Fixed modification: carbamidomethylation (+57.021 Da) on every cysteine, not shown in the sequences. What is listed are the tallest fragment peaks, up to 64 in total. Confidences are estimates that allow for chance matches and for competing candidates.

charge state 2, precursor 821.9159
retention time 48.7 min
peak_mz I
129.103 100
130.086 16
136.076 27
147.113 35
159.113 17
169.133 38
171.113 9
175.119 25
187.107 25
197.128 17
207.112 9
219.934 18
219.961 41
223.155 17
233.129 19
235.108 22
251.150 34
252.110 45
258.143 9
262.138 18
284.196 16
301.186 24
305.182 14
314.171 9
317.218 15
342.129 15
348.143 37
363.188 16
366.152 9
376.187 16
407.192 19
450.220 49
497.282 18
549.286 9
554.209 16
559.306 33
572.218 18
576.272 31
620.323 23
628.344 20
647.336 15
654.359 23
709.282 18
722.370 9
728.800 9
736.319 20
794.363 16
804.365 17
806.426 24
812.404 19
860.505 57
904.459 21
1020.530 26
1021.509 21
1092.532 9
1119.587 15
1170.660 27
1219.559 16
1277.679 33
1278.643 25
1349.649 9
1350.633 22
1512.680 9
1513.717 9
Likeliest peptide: HNNPYISAVLNDGTK (prob. 90%)
Theoretical neutral mass: 1641.8111 Da
Precursor mass error: +3.7 ppm
Matched intensity: 23%
Cleavages seen: 5 of 14
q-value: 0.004
Protein: Ergic53, isoform A (ergic53, Q9V3A8)
Residues: 150-164
Residues the ladder does not order: H1-N2, P4-V9, L10-D12, G13-T14
Marked peaks:
m/z 147.11: y1
m/z 305.18: y3
m/z 647.34: y6
m/z 1277.68: y12
m/z 252.11: b2
m/z 366.15: b3
m/z 129.10: y1-H2O
m/z 130.09: y1-NH3
m/z 348.14: b3-H2O
m/z 136.08: imm(Y)
Probable co-eluting peptide: KYDDVDVSVAVSTDK [z=2] - y2 262.14, y3 363.19, b3 407.19, y4 450.22, y5 549.29, y6 620.32, b6 736.32, y8 806.43, y11 1119.59, y13 1349.65

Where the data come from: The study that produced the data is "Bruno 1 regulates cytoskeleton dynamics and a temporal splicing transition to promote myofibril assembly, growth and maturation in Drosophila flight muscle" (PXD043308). This one is from Drosophila melanogaster. Sample details: material: flight muscle. Cleavage enzyme: trypsin. For these measurements the instrument was Q Exactive HF and fragmentation was done by HCD.